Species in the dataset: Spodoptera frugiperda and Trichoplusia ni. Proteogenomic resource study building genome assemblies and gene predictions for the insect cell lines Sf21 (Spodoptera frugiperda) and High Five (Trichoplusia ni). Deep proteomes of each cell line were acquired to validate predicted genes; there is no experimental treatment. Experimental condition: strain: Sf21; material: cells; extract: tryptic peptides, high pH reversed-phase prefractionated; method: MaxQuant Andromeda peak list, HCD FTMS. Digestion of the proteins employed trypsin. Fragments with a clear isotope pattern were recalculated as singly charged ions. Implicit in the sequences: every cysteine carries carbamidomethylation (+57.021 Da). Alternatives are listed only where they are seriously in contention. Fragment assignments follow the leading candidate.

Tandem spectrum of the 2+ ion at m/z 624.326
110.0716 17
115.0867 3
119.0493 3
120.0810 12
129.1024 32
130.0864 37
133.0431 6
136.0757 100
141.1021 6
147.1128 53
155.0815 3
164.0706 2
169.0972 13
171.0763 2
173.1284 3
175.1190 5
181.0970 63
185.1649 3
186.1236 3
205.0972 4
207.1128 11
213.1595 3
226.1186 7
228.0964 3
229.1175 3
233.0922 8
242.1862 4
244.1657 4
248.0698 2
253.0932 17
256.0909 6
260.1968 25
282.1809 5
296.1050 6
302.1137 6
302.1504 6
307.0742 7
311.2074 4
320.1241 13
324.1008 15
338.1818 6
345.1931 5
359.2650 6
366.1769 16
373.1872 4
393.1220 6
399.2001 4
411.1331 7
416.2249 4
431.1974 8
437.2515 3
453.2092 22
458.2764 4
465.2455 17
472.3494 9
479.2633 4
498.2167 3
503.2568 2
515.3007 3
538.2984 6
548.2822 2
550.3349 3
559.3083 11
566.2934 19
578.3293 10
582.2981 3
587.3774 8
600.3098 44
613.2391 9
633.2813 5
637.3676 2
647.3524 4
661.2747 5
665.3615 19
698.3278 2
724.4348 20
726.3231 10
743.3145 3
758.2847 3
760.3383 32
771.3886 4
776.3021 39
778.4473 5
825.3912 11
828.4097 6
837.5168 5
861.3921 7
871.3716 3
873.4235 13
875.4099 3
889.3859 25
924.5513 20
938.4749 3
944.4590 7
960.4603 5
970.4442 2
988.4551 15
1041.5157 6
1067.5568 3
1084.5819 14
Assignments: y1 +K = 147.1128, y2 +I = 260.1968, y3 +V = 359.2650, y4 +I = 472.3494, y5 +D = 587.3774, y6 +H = 724.4348, y7 +L = 837.5168, y8 +S = 924.5513, y9 +C = 1084.5819, b2 +YC = 324.1008, b3 +S = 411.1331, b5 +LH = 661.2747, b6 +D = 776.3021, b7 +I = 889.3859, b8 +V = 988.4551, y1-H2O = 129.1024, y1-NH3 = 130.0864, y2-H2O = 242.1862, y9-NH3 = 1067.5568, b3-H2O = 393.1220, b6-H2O = 758.2847, b7-H2O = 871.3716, b8-H2O = 970.4442, a2 = 296.1050, a5 = 633.2813, a7 = 861.3921, a8 = 960.4603, int(IV-CO) = 185.1649, int(IV) = 213.1595, int(DI) = 229.1175, int(CS) = 248.0698, int(HD) = 253.0932, int(SLH) = 338.1818, int(LHD) = 366.1769, int(SLHD) = 453.2092, int(HDIV) = 465.2455, int(LHDI) = 479.2633, imm(H) = 110.0716, imm(C(cam)) = 133.0431, imm(Y) = 136.0757
Best match: YCSLHDIVIK
Assignment confidence: 99%
Could also be: n/a
PTMs: only the fixed ones
Molecular formula: C56H90N14O16S
Matched intensity: 56%
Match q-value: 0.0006
Neutral mass: 1246.637 Da
Order not fixed by the main ion series: none